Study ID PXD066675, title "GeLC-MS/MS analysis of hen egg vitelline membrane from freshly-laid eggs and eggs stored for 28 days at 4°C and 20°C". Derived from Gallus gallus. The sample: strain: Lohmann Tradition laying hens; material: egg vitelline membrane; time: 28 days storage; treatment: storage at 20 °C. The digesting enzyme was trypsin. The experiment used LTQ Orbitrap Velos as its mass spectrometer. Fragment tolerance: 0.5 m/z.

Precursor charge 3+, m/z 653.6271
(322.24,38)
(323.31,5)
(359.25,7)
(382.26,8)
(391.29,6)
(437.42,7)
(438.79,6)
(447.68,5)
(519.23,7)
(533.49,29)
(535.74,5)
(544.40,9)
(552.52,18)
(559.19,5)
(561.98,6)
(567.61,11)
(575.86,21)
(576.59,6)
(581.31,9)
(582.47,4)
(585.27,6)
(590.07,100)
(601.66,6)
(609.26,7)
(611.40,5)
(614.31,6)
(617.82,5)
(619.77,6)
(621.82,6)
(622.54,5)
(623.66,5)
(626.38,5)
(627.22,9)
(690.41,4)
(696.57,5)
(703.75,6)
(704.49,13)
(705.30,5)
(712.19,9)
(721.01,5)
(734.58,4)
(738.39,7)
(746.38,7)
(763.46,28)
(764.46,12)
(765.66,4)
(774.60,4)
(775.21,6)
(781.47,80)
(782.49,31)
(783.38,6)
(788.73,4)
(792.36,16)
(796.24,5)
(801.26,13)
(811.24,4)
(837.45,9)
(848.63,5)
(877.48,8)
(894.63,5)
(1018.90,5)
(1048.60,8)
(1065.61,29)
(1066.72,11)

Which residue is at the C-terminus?
R (arginine).

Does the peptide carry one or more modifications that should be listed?
Yes, this peptide carries carbamidomethylation on C5.

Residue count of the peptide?
Residues: 17.

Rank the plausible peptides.
TSGLC[Carbamidomethyl]GNFNNIQTDDFR [99%]

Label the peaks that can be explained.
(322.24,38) y2+
(323.31,5) unassigned
(359.25,7) b4+
(382.26,8) unassigned
(391.29,6) unassigned
(437.42,7) y3+
(438.79,6) unassigned
(447.68,5) unassigned
(519.23,7) b5+
(533.49,29) b10++
(535.74,5) unassigned
(544.40,9) unassigned
(552.52,18) unassigned
(559.19,5) unassigned
(561.98,6) y9++
(567.61,11) unassigned
(575.86,21) unassigned
(576.59,6) unassigned
(581.31,9) unassigned
(582.47,4) unassigned
(585.27,6) unassigned
(590.07,100) b11++
(601.66,6) unassigned
(609.26,7) unassigned
(611.40,5) unassigned
(614.31,6) unassigned
(617.82,5) unassigned
(619.77,6) unassigned
(621.82,6) unassigned
(622.54,5) unassigned
(623.66,5) unassigned
(626.38,5) unassigned
(627.22,9) unassigned
(690.41,4) b7+
(696.57,5) unassigned
(703.75,6) unassigned
(704.49,13) b13++
(705.30,5) unassigned
(712.19,9) unassigned
(721.01,5) y12++
(734.58,4) unassigned
(738.39,7) unassigned
(746.38,7) unassigned
(763.46,28) y6-H2O+
(764.46,12) y6-H2O+ M+1
(765.66,4) unassigned
(774.60,4) unassigned
(775.21,6) unassigned
(781.47,80) y6+
(782.49,31) y6+ M+1
(783.38,6) unassigned
(788.73,4) unassigned
(792.36,16) unassigned
(796.24,5) unassigned
(801.26,13) y13++
(811.24,4) unassigned
(837.45,9) b8+
(848.63,5) unassigned
(877.48,8) unassigned
(894.63,5) y7+
(1018.90,5) unassigned
(1048.60,8) unassigned
(1065.61,29) b10+
(1066.72,11) b10+ M+1

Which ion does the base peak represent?
m/z 590.07 corresponds to b11++, i.e. the first 11 residues (TSGLCGNFNNI), charge 2+.